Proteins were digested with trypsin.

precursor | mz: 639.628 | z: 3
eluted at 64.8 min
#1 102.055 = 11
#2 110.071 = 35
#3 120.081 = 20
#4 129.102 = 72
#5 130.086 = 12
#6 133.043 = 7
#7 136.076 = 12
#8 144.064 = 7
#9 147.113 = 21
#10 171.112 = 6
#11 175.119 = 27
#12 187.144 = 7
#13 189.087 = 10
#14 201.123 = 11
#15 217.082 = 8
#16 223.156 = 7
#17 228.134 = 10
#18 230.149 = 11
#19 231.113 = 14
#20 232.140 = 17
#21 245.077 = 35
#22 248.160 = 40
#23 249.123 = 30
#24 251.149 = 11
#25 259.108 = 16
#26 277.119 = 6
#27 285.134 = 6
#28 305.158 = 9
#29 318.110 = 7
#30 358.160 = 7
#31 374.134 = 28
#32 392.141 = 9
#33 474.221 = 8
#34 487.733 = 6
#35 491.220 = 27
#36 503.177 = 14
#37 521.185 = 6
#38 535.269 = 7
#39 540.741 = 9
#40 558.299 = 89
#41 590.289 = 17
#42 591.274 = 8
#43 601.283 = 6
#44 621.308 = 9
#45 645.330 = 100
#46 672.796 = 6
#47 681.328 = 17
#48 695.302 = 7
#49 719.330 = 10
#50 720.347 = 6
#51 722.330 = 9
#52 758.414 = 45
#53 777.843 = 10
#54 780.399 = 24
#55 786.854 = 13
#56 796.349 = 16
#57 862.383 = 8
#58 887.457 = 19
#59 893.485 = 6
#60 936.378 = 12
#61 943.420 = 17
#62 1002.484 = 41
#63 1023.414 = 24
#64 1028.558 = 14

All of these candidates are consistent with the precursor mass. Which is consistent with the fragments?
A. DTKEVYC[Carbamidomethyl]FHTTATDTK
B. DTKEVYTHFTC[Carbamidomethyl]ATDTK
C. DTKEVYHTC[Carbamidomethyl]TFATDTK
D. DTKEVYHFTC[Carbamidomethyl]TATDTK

DTKEVYTHFTC[Carbamidomethyl]ATDTK, labeled B.

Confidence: 0.99
Fragment ions:
m/z 147.113: y1+
m/z 248.160: y2+
m/z 535.269: y5+
m/z 695.302: y6+
m/z 796.349: y7+
m/z 943.420: y8+
m/z 540.741: y9++
m/z 672.796: y11++
m/z 722.330: y12++
m/z 786.854: y13++
m/z 601.283: y15+++
m/z 217.082: b2+
m/z 474.221: b4+
m/z 487.733: b8++
m/z 777.843: b13++
m/z 129.102: y1-H2O+
m/z 130.086: y1-NH3+
m/z 230.149: y2-H2O+
m/z 719.330: b6-NH3+
m/z 189.087: a2+
m/z 102.055: imm(E)
m/z 110.071: imm(H)
m/z 120.081: imm(F)
m/z 133.043: imm(C(cam))
m/z 136.076: imm(Y)
Further peaks fit a co-eluting peptide: EFDELSPSAQR (2+, m/z 639.80): y1+ 175.119, b2+ 277.119, b4+ 521.185, y5+ 558.299, y6+ 645.330, y7+ 758.414, y8+ 887.457, y9+ 1002.484